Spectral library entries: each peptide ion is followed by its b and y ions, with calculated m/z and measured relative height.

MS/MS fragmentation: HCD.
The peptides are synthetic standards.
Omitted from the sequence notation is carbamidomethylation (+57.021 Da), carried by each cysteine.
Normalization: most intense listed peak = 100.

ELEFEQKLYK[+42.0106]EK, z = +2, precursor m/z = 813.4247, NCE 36
  147.113=27 y1+
  243.134=78 b2+
  276.155=31 y2+
  372.177=38 b3+
  425.755=3 y6++
  446.261=87 y3+
  489.785=4 y7++
  519.245=8 b4+
  554.306=2 y8++
  609.324=100 y4+
  627.840=19 y9++
  648.288=4 b5+
  692.361=8 y10++
  722.408=79 y5+
  740.372=2 b11++
  748.903=4 y11++
  850.503=57 y6+
  904.441=1 b7+
  978.562=28 y7+
  1017.525=9 b8+
  1107.604=36 y8+
  1180.589=5 b9+
  1254.673=31 y9+
  1383.715=16 y10+

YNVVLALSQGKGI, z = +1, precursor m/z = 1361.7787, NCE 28
  278.114=11 b2+
  374.240=11 y4+
  377.182=30 b3+
  476.250=21 b4+
  589.334=100 b5+
  660.372=72 b6+
  702.414=45 y7+
  773.452=88 y8+
  860.488=22 b8+
  886.536=36 y9+
  985.604=19 y10+
  988.546=17 b9+
  1045.568=12 b10+
  1173.663=15 b11+
  1230.684=38 b12+

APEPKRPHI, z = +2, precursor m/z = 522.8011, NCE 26
  169.097=33 b2+
  298.140=43 b3+
  374.235=39 y6++
  438.756=19 y7++
  457.254=19 b8++
  487.283=75 y8++
  522.315=13 y4+
  679.389=10 b6+
  747.462=100 y6+
  876.505=27 y7+

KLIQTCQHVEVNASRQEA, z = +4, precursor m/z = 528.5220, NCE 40
  242.186=23 b2+
  331.167=7 y6++
  355.270=23 b3+
  483.329=10 b4+
  503.257=37 y4+
  505.266=87 b8++
  554.800=40 b9++
  590.289=93 y5+
  619.322=100 b10++
  661.326=63 y6+
  668.856=13 b11++
  725.877=7 b12++
  775.369=17 y7+
  872.466=20 b7+
  1009.525=10 b8+

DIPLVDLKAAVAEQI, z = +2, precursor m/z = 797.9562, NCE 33
  132.102=19 y1+
  229.118=40 b2+
  260.160=100 y2+
  326.171=71 b3+
  389.203=12 y3+
  439.255=46 b4+
  460.240=10 y4+
  518.805=6 b10++
  538.324=79 b5+
  559.309=8 y5+
  653.350=21 b6+
  683.901=15 y13++
  766.435=21 b7+
  829.478=19 y8+
  942.562=27 y9+
  965.567=25 b9+
  1036.604=33 b10+
  1057.589=42 y10+
  1135.672=15 b11+
  1156.657=40 y11+
  1206.709=6 b12+
  1269.741=12 y12+
  1335.752=6 b13+
  1366.794=21 y13+

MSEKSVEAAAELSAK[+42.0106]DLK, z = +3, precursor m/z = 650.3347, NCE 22
  147.113=11 y1+
  219.080=1 b2+
  260.197=8 y2+
  352.203=4 y6++
  375.224=14 y3+
  408.745=13 y7++
  431.702=10 b8++
  467.221=36 b9++
  473.266=5 y8++
  502.740=30 b10++
  508.785=9 y9++
  544.303=2 y10++
  545.329=17 y4+
  567.261=66 b11++
  579.822=1 y11++
  616.366=37 y5+
  623.803=22 b12++
  644.343=20 y12++
  667.319=11 b13++
  703.398=100 y6+
  791.360=5 b7+
  816.483=43 y7+
  845.404=7 b16++
  862.398=12 b8+
  901.946=5 b17++
  909.478=4 y17++
  933.435=22 b9+
  945.525=26 y8+
  1004.472=13 b10+
  1016.562=12 y9+
  1133.514=28 b11+

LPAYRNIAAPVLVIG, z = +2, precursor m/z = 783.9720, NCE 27
  189.123=11 y2+
  211.144=1 b2+
  288.192=4 y3+
  401.276=2 y4+
  485.777=8 b9++
  534.303=19 b10++
  583.838=100 b11++
  597.397=7 y6+
  640.380=88 b12++
  668.434=1 y7+
  689.914=42 b13++
  715.389=2 b6+
  746.456=4 b14++
  828.473=3 b7+
  899.510=7 b8+
  970.547=32 b9+
  1166.668=15 b11+
  1279.752=15 b12+
  1378.821=10 b13+

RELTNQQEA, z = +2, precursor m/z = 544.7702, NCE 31
  219.098=7 y2+
  286.151=15 b2+
  307.666=14 b5++
  371.696=44 b6++
  399.235=54 b3+
  435.725=11 b7++
  500.283=51 b4+
  614.326=83 b5+
  742.384=100 b6+
  870.443=69 b7+

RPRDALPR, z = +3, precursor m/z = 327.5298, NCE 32
  175.119=69 y1+
  205.635=5 b3++
  254.161=23 b2+
  263.148=67 b4++
  272.172=100 y2+
  298.667=33 b5++
  355.209=18 b6++
  364.214=5 y6++
  385.256=14 y3+
  412.741=95 y7++
  456.293=41 y4+
  571.320=24 y5+

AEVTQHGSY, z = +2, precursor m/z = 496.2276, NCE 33
  182.081=18 y1+
  201.087=100 b2+
  269.113=4 y2+
  300.155=5 b3+
  326.135=1 y3+
  346.654=2 y6++
  396.188=4 y7++
  401.203=2 b4+
  463.194=58 y4+
  591.252=7 y5+
  692.300=41 y6+
  723.342=2 b7+
  791.368=36 y7+
  810.374=3 b8+
  920.411=3 y8+

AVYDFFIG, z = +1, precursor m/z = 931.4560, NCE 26
  171.113=15 b2+
  189.123=4 y2+
  334.176=5 b3+
  336.192=6 y3+
  449.203=51 b4+
  483.260=5 y4+
  596.271=69 b5+
  598.287=2 y5+
  743.340=100 b6+
  761.350=4 y6+
  856.424=29 b7+

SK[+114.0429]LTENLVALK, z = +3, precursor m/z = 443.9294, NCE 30
  147.113=51 y1+
  215.655=4 y4++
  260.197=39 y2+
  272.197=3 y5++
  272.658=4 b4++
  329.218=2 y6++
  330.177=23 b2+
  331.234=96 y3+
  337.179=1 b5++
  394.201=9 b6++
  430.302=100 y4+
  443.261=37 b3+
  444.263=11 y8++
  450.743=2 b7++
  543.386=27 y5+
  544.309=15 b4+
  657.429=38 y6+
  673.352=22 b5+
  786.472=15 y7+
  787.394=31 b6+
  887.520=8 y8+
  900.479=13 b7+
  1000.604=2 y9+

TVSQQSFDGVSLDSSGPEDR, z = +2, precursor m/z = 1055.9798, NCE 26
  175.119=12 y1+
  201.123=14 b2+
  416.214=12 b4+
  516.241=23 y4+
  544.273=17 b5+
  573.263=30 y5+
  660.295=18 y6+
  747.327=47 y7+
  778.373=11 b7+
  862.354=46 y8+
  955.922=27 y18++
  975.438=22 y9+
  1049.490=13 b10+
  1062.470=72 y10+
  1161.538=16 y11+
  1218.560=37 y12+
  1333.587=100 y13+
  1480.655=37 y14+
  1567.687=55 y15+
  1695.746=21 y16+

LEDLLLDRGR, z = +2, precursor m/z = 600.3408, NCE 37
  175.119=11 y1+
  232.140=20 y2+
  243.134=24 b2+
  308.680=4 y5++
  358.161=65 b3+
  365.222=9 y6++
  388.242=33 y3+
  421.764=100 y7++
  471.245=16 b4+
  479.277=31 y8++
  503.268=5 y4+
  543.799=11 y9++
  584.329=5 b5+
  616.353=7 y5+
  729.437=5 y6+
  957.548=2 y8+